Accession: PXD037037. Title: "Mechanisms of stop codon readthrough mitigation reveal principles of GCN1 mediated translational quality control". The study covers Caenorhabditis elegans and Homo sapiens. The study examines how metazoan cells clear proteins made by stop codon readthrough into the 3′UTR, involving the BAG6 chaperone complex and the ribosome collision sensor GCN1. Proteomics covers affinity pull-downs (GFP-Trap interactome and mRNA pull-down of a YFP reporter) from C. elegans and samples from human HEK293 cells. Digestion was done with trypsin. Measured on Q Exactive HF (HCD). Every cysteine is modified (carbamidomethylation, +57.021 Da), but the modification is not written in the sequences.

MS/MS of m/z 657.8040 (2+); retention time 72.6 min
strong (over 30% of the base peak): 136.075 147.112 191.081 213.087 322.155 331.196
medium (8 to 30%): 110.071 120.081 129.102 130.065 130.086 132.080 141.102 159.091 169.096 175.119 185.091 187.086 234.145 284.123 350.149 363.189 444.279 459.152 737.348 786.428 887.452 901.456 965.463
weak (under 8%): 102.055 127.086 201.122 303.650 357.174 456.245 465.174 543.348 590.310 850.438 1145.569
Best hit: YWDLM[Oxidation]NLSEK 99%
Monoisotopic mass: 1313.5962 Da
Matched intensity: 44%
Bond coverage: 6 of 9
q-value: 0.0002
Measured neutral mass: 1313.593 Da
Peak annotations: imm(Y) 136.075 | a2+ 322.155 | y1+ 147.112 | imm(W) 159.091 | y1-H2O+ 129.102 | y8+ 965.463 | y8-CH4SO+ 901.456 | y1-NH3+ 130.086 | y3+ 363.189 | b2+ 350.149 | y6+ 737.348 | y5+ 590.310 | y7+ 850.438 | imm(E) 102.055 | b3+ 465.174
Apparently also in the isolation window: APDMDQLVLPSK (2+, m/z 657.34): b2+ 169.096 | y2+ 234.145 | b3+ 284.123 | y3+ 331.196 | y4+ 444.279 | y5+ 543.348